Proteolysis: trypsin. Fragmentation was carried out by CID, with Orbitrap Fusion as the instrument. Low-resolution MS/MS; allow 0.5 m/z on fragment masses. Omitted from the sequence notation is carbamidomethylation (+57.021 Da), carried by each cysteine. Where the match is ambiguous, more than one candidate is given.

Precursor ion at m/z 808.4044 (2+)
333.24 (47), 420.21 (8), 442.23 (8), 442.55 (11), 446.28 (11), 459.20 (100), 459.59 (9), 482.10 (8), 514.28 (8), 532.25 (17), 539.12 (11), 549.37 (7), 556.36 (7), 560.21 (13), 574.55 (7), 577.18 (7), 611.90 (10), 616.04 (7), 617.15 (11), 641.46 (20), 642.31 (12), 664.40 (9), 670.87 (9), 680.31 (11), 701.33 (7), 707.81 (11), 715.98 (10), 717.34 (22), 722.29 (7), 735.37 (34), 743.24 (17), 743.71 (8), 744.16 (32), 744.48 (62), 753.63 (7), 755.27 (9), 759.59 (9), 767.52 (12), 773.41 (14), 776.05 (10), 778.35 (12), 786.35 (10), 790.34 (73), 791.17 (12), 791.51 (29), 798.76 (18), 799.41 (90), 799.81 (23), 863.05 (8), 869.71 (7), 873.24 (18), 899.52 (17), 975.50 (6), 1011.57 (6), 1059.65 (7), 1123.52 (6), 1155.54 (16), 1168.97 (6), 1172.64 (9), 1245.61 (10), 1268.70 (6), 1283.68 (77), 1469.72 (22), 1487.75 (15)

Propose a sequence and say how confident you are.
1. KGEELWRPTADGEK 99%

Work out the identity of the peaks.
| m/z | ion |
|---|---|
| 333.24 | y3 +GEK |
| 717.34 | y7 |
| 1059.65 | y9 +WR |
| 1172.64 | y10 +L |
| 715.98 | y12^2 +EE |
| 1487.75 | y13 +G |
| 744.48 | y13^2 |
| 899.52 | b7 |
| 549.37 | b9^2 +PT |
| 1283.68 | b11 +AD |
| 670.87 | b12^2 +G |
| 1469.72 | b13 +E |
| 1155.54 | y10-NH3 |
| 735.37 | b13^2 or y13-H2O^2 |
| 799.41 | prec-H2O^2 |